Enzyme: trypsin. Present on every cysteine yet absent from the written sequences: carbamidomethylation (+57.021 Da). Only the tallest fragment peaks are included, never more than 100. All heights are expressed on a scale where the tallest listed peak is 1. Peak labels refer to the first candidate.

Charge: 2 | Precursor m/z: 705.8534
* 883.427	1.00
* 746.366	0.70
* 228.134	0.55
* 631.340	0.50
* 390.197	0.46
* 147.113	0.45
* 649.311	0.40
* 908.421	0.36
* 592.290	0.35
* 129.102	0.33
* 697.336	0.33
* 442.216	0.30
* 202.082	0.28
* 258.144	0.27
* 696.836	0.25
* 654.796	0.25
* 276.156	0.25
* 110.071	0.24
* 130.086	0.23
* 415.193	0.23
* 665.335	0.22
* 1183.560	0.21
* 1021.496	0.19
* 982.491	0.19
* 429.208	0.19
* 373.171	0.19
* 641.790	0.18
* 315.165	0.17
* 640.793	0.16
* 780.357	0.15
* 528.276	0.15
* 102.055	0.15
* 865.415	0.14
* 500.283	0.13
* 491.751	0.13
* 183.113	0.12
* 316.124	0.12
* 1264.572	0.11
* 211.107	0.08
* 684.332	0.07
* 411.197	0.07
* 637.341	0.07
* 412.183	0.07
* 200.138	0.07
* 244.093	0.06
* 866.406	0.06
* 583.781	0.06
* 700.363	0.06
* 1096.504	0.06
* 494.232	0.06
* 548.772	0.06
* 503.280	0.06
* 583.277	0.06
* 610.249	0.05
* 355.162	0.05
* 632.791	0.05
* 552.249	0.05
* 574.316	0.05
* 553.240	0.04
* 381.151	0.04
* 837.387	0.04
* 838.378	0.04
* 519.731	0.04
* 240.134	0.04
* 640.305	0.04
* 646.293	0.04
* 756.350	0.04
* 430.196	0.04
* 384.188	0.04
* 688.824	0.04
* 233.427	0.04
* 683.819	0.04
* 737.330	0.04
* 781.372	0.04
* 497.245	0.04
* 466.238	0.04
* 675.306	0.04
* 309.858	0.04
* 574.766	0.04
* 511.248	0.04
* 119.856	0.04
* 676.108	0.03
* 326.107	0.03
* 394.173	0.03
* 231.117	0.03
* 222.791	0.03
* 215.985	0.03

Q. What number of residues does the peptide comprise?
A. The peptide has 13 residues.

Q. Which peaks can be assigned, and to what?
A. Imm-E at 102.055 | Imm-H at 110.071 | y1-H2O at 129.102 | y1-NH3 at 130.086 | y1 at 147.113 | a2 at 200.138 | NS internal at 202.082 | b2-NH3 at 211.107 | b2 at 228.134 | NE internal at 244.093 | y2-H2O at 258.144 | y2 at 276.156 | b3 at 315.165 | NSN internal at 316.124 | y3-NH3 at 373.171 | HN(+0.98)GA internal at 381.151 | y3 at 390.197 | b4-H2O at 411.197 | b4-NH3 at 412.183 | NSNV internal at 415.193 | b4 at 429.208 | y8++ at 442.216 | y9++ at 491.751 | a5 at 500.283 | y4 at 503.280 | b10++ at 511.248 | b5 at 528.276 | y10++ at 548.772 | y5 at 574.316 | y11-H2O++ at 583.277 | y11-NH3++ at 583.781 | y11++ at 592.290 | y6 at 631.340 | b12++ at 632.791 | a6 at 637.341 | y12-H2O++ at 640.305 | y12-NH3++ at 640.793 | y12++ at 649.311 | b6 at 665.335 | p-H2O++ at 696.836 | p-NH3++ at 697.336 | y7 at 746.366 | b7 at 780.357 | b8 at 837.387 | y8-H2O at 865.415 | y8-NH3 at 866.406 | y8 at 883.427 | b9 at 908.421 | y9 at 982.491 | b10 at 1021.496 | y11 at 1183.560 | b12 at 1264.572

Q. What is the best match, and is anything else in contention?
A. INSNVHN(+0.98)GAINEK (99%)

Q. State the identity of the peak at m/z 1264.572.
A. m/z 1264.572 = b12; the first 12 residues (INSNVHNGAINE), charge 1+.

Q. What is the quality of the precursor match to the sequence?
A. Error in ppm: +1.7 (calculated m/z 705.8522).

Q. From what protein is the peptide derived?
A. Cytotoxin associated protein A (cagA, F8V3M1, Helicobacter pylori), residues 1100 to 1112.